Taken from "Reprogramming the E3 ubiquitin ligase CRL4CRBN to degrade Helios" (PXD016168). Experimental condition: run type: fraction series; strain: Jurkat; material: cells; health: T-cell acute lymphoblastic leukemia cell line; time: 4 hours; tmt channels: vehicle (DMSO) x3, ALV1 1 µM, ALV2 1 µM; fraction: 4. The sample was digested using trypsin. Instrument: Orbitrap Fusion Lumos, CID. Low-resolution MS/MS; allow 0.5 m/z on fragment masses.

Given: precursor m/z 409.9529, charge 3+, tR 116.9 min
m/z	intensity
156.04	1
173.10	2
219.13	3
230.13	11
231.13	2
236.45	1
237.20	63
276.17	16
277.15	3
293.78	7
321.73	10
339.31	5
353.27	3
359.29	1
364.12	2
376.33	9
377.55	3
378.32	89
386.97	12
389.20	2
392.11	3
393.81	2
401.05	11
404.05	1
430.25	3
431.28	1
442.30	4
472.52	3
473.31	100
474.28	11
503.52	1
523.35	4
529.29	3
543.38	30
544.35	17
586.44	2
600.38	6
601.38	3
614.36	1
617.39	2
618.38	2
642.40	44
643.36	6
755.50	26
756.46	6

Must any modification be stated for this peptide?
Yep: a TMT 6/10/11-plex tag on the N-terminus and a TMT 6/10/11-plex tag on K7.

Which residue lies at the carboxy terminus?
K, lysine.

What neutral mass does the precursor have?
M = (m/z − 1.00728) × 3 = 1226.837 Da.

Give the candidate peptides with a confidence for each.
[TMT6plex]-VISLLPK[TMT6plex] (prob. 85%); or [TMT6plex]-VVTIIPK[TMT6plex] (prob. 10%)
The fragments do not clearly separate these candidates.

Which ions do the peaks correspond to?
237.20 y2^2+ | 293.78 y3^2+ | 321.73 b4^2+ | 376.33 y1 | 378.32 b5^2+ | 442.30 b2 | 473.31 y2 | 474.28 y2 isotope | 529.29 b3 | 642.40 b4 | 643.36 b4 isotope | 755.50 b5 | 756.46 b5 isotope

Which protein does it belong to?
Phosphatidylethanolamine-binding protein 4 (PEBP4, Q96S96), residues 161 to 167.